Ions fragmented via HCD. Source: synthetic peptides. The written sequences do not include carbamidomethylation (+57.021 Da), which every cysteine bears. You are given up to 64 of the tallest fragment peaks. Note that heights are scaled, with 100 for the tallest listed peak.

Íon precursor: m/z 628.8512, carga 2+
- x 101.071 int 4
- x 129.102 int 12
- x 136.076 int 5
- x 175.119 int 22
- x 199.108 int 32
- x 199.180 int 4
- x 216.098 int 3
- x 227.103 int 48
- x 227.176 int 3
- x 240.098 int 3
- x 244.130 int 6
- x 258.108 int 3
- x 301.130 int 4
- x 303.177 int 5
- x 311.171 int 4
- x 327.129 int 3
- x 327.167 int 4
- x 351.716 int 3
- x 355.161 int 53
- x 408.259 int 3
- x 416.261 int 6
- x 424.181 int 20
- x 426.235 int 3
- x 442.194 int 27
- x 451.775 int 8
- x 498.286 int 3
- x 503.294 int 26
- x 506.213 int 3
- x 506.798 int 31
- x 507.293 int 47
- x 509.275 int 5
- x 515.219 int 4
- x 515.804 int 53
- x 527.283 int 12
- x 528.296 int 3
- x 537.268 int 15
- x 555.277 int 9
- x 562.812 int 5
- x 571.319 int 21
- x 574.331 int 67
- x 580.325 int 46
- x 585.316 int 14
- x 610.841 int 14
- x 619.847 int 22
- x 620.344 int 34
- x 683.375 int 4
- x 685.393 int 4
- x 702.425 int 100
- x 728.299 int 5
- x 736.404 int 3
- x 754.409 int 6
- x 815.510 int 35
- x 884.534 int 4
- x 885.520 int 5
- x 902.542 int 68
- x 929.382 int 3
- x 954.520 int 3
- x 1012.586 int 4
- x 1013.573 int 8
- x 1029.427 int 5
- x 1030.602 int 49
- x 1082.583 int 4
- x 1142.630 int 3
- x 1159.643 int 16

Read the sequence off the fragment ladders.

From precursor m/z 628.8512 and charge 2+, the neutral mass comes to 1255.688 Da.

Starting from water plus a proton (19.018), the y series reads from the C-terminus:
y1 175.119: +156.101 = R
y2 303.177: +128.058 = Q
y3 416.261: +113.084 = L/I
y4 503.294: +87.033 = S
y5 574.331: +71.037 = A
y6 702.425: +128.094 = K
y7 815.510: +113.085 = L/I
y8 902.542: +87.032 = S
y9 1030.602: +128.060 = Q
y10 1159.643: +129.041 = E
Spacing between the final y ion and MH+: 97.05 = P

Start at 1.007 (a proton) and follow the b series from the N-terminus:
b2 227.103: +226.096 = perhaps E + P (order unknown)
b3 355.161: +128.058 = Q
b4 442.194: +87.033 = S
b5 555.277: +113.083 = L/I
b6 683.375: +128.098 = K
b7 754.409: +71.034 = A
b9 954.520: +200.111 = perhaps L/I + S, or T + V (order unknown)
b10 1082.583: +128.063 = Q
From the end of the b ladder to the whole peptide (MH+, less water): 156.10 = R

Match = PEQSIKASLQR, mass (calc.) = 1255.688 Da. Caveat: nothing in these steps tells L from I.

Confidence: 99%
Marked peaks:
* 101.07 = imm. Q
* 175.12 = y1
* 199.11 = a2
* 216.10 = internal QS
* 227.10 = b2
* 240.10 = internal EQ-18
* 258.11 = internal EQ
* 303.18 = y2
* 327.17 = a3
* 351.72 = y6(2+)
* 355.16 = b3
* 408.26 = y7(2+)
* 416.26 = y3
* 424.18 = b4-18
* 442.19 = b4
* 451.78 = y8(2+)
* 503.29 = y4
* 506.80 = y9-18(2+)
* 507.29 = y9-17(2+)
* 515.80 = y9(2+)
* 527.28 = a5
* 537.27 = b5-18
* 555.28 = b5
* 571.32 = y10-18(2+)
* 574.33 = y5
* 580.33 = y10(2+)
* 619.85 = p-18(2+)
* 620.34 = p-17(2+)
* 683.38 = b6
* 685.39 = y6-17
* 702.43 = y6
* 736.40 = b7-18
* 754.41 = b7
* 815.51 = y7
* 884.53 = y8-18
* 885.52 = y8-17
* 902.54 = y8
* 954.52 = b9
* 1012.59 = y9-18
* 1013.57 = y9-17
* 1030.60 = y9
* 1082.58 = b10
* 1159.64 = y10